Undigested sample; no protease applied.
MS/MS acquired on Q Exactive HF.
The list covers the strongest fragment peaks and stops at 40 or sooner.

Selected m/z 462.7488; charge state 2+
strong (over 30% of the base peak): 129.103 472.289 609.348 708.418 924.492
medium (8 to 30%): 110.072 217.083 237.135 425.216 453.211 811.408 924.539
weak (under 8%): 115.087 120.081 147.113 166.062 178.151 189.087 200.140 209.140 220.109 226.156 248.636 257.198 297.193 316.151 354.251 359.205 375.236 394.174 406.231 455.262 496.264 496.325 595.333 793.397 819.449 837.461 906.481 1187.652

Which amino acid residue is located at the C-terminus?
The residue is leucine or isoleucine (L/I).

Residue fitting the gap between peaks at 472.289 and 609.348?
The gap equals 137.059 and corresponds to histidine (H), which has a residue mass of 137.059.

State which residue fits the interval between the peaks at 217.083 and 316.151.
A difference of 99.068 is observed; it matches valine (V), residue mass 99.068.

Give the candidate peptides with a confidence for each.
SEVHPSRL
How sure: very high

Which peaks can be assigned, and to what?
110.07 imm H; 189.09 a2; 209.14 int VH-28; 217.08 b2; 237.14 int VH; 316.15 b3; 375.24 y3; 425.22 a4; 453.21 b4; 455.26 y4-17; 472.29 y4; 609.35 y5; 708.42 y6; 793.40 b7; 819.45 y7-18; 837.46 y7; 924.49 parent

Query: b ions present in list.
b2, b3, b4 and b7.